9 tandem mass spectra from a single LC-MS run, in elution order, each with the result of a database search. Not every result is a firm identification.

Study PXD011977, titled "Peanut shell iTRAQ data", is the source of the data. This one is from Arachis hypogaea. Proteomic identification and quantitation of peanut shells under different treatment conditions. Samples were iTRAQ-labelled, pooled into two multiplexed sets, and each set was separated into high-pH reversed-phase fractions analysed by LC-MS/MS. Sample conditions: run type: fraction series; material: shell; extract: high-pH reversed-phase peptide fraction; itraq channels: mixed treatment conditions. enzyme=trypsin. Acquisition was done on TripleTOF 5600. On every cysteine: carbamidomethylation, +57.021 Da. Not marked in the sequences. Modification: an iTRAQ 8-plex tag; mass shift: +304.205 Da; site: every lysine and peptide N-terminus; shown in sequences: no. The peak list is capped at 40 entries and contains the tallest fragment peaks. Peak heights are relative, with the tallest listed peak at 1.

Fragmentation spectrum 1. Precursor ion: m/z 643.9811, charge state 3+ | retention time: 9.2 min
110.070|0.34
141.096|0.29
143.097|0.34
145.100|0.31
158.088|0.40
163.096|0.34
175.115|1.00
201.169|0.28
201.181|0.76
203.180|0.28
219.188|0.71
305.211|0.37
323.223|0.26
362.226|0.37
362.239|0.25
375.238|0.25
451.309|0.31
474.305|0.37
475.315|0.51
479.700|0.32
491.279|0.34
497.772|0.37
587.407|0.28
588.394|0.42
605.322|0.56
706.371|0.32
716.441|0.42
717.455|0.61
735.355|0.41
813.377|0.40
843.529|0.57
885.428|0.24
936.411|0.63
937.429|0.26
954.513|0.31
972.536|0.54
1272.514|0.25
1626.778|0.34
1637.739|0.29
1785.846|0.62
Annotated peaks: 175.115 y1+, 305.211 whole tag, 362.239 b1+, 375.238 y3+, 474.305 y4+, 491.279 b2+, 497.772 y9++, 605.322 b3+, 936.411 b6+, 1272.514 b9+
Sequences that fit:
  GENESDEQGAIVTVR + a sodium ion in place of a proton (+21.982 Da) (site open) (probable, 90%)
Observed mass: 1928.921 Da

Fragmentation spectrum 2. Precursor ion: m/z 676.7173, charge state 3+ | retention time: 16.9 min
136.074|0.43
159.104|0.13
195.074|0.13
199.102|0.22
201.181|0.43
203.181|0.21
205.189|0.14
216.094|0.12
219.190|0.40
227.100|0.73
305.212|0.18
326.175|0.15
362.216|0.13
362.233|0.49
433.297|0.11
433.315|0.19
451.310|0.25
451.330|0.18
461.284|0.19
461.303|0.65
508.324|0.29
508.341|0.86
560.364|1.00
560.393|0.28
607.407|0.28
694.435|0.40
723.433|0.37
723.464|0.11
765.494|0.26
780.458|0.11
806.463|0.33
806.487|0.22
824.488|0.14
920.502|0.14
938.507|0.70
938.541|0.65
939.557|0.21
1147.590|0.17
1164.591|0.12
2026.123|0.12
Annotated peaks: 136.074 imm. Y, 227.100 internal PE, 305.212 whole tag, 362.233 b1+, 433.315 a2+, 451.310 y1+, 461.303 b2+, 508.341 y2+, 560.364 b3+, 607.407 y3+, 694.435 y4+, 723.433 b4+, 806.463 b5-H2O+, 824.488 b5+, 920.502 b6-H2O+, 938.541 b6+, 1147.590 b8-NH3+
Sequences that fit:
  GVVYTNPEVASVGK (secure, 99%)
Calculated monoisotopic mass: 2027.1513 Da
Observed mass: 2027.130 Da

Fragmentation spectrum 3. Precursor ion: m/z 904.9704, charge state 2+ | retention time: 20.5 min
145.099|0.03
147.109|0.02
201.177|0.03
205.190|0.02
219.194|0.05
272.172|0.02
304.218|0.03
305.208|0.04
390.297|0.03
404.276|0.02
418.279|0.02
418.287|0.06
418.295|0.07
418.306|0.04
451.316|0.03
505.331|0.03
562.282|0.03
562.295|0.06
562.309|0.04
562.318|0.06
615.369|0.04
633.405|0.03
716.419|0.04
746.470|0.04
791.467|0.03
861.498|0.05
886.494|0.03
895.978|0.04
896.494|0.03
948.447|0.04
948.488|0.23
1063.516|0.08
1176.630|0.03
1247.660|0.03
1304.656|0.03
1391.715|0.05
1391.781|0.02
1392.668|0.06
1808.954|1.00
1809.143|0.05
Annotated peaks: 390.297 a1+, 418.295 b1+, 505.331 b2+, 562.295 y5+, 615.369 b3-H2O+, 746.470 b4+, 861.498 b5+, 895.978 precursor-H2O++, 948.488 y9+, 1063.516 y10+, 1247.660 b9+, 1304.656 y12+
Sequences that fit:
  ISQLN(deam)SAIDNVSSR (favoured, 65%)
  another sequence or form (outside chance, 35%)
Observed mass: 1807.926 Da

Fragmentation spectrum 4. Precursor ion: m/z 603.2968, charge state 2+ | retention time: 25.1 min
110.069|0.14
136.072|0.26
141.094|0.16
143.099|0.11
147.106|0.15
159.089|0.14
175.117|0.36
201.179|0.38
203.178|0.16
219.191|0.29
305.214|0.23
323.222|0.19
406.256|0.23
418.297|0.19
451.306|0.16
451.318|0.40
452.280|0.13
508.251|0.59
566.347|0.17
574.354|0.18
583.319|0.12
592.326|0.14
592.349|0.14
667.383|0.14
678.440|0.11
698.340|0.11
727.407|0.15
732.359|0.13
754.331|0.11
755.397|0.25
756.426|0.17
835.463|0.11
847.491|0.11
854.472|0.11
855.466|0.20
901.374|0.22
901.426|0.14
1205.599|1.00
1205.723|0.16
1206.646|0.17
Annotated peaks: 175.117 y1+, 305.214 whole tag, 452.280 b1+, 508.251 y4+, 583.319 b2+, 698.340 b3+, 754.331 y6+
Sequences that fit:
  FMN(deam)AFDR (probable, 95%)
Calculated monoisotopic mass: 1204.5853 Da
Observed mass: 1204.579 Da

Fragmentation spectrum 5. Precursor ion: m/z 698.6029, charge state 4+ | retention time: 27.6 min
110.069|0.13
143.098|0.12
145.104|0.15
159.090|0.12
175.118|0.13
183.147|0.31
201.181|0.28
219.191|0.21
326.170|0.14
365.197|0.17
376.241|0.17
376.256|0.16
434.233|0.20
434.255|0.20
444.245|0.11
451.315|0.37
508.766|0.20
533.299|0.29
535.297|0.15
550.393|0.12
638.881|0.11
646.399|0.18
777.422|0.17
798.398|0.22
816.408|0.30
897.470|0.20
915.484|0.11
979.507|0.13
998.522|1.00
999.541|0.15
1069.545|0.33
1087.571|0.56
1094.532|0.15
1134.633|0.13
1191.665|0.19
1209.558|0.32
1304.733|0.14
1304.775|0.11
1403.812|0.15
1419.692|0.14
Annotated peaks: 110.069 imm. H, 175.118 y1+, 326.170 internal PID, 365.197 b4++, 376.256 b1+, 434.233 y4+, 508.766 b7++, 533.299 y5+, 646.399 y6+, 777.422 y7+, 798.398 b5-H2O+, 816.408 b5+, 897.470 b6-H2O+, 915.484 b6+, 979.507 y9+, 998.522 b7-H2O+, 1069.545 b8-H2O+, 1087.571 b8+, 1094.532 y10+, 1209.558 y11+, 1419.692 y13+
Sequences that fit:
  AHTDSVTAIATPIDN(deam)SDMIVTASR (probable, 95%)
Calculated monoisotopic mass: 2790.4012 Da
Protein: Uncharacterized protein (Ahy_B05g075272, A0A444Z0X7)
Observed mass: 2790.382 Da

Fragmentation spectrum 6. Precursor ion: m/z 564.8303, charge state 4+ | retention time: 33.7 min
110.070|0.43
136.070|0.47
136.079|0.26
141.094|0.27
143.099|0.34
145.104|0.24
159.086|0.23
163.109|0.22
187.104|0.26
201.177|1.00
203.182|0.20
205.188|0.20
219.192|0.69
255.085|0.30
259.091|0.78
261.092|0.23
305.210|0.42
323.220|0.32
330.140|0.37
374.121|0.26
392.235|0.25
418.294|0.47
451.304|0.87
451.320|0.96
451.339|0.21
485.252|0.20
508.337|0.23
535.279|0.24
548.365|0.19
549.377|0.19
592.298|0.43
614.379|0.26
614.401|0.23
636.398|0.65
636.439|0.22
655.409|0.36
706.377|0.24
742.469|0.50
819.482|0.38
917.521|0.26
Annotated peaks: 305.210 whole tag, 323.220 y3++, 451.320 y1+, 548.365 y2+, 592.298 b3+, 742.469 y4+, 917.521 b6+
Sequences that fit:
  DDGILVIPTVADPPPK picked at isotope +1 (favoured, 75%)
  another sequence or form (outside chance, 25%)
Observed mass: 2255.292 Da (M+1 peak)

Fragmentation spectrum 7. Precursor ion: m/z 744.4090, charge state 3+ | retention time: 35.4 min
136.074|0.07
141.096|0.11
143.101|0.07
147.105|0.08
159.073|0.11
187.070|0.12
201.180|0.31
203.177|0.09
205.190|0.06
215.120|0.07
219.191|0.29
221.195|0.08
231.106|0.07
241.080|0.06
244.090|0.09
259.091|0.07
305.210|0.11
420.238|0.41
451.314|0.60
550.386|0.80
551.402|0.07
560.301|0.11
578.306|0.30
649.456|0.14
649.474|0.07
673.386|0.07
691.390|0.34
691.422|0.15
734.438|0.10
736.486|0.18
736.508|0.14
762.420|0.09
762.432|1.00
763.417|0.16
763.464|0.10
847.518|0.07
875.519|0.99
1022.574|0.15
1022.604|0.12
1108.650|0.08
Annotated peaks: 187.070 internal GE, 241.080 internal EE-H2O, 259.091 internal EE, 305.210 whole tag, 420.238 b1+, 451.314 y1+, 550.386 y2+, 560.301 b3-H2O+, 578.306 b3+, 649.456 y3+, 673.386 b4-H2O+, 691.390 b4+, 734.438 a5+, 736.486 y4+, 762.420 y12-NH3++, 762.432 b5+, 847.518 y5-H2O+, 875.519 b6+, 1022.574 b7+
Sequences that fit:
  N(deam)GTLAIFTGGEESVVK (secure, 99%)
Calculated monoisotopic mass: 2230.2306 Da
Protein: 3-hydroxyisobutyrate dehydrogenase-like 1, mitochondrial (Ahy_A03g014502, A0A445DY80)
Position in protein: 164-179
Observed mass: 2230.205 Da

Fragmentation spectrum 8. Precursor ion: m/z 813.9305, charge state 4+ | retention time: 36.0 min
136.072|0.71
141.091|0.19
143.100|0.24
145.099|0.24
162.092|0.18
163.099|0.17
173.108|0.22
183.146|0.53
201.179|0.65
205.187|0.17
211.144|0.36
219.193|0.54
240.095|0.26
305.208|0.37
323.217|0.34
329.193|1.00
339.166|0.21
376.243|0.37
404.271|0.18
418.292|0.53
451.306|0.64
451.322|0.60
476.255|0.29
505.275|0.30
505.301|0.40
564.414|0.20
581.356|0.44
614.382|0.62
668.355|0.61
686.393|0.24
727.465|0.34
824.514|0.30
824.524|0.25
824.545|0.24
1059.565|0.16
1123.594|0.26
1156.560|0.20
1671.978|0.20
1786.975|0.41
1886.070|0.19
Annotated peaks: 376.243 b1+, 451.322 y1+, 505.301 b2+, 614.382 y2+, 668.355 b3+, 727.465 y3+, 824.514 y4+, 1671.978 b9+, 1786.975 b10+, 1886.070 b11+
Sequences that fit:
  AEYPIFDKVDVN(deam)GNDAAPLYK (uncertain, 60%)
  AEYPIFDKVDVNGN(deam)DAAPLYK (outside chance, 15%)
  AEYPIFDKVDVNGNDAAPLYK picked at isotope +1 (outside chance, 15%)
Observed mass: 3251.693 Da

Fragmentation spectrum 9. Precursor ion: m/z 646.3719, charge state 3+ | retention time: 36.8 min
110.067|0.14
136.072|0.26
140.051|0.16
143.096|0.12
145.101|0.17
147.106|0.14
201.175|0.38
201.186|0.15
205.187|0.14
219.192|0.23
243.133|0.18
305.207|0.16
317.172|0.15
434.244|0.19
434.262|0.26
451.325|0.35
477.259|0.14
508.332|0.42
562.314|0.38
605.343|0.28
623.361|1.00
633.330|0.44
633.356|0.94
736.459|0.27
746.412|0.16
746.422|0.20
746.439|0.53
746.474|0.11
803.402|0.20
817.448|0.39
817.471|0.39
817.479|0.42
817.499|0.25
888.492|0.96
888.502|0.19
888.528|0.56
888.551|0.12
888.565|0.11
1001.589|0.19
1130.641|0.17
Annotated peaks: 243.133 internal LE, 434.262 b1+, 451.325 y1+, 508.332 y2+, 562.314 b2+, 623.361 y3+, 633.356 b3+, 736.459 y4+, 746.439 b4+, 817.471 b5+, 888.502 b6+, 1001.589 b7+, 1130.641 b8+
Sequences that fit:
  EQALAALEAIN(deam)GK (probable, 90%)
Calculated monoisotopic mass: 1936.1091 Da
Protein: RRM domain-containing protein (Ahy_A06g026968, A0A445CM77)
Position in protein: 154-166
Observed mass: 1936.094 Da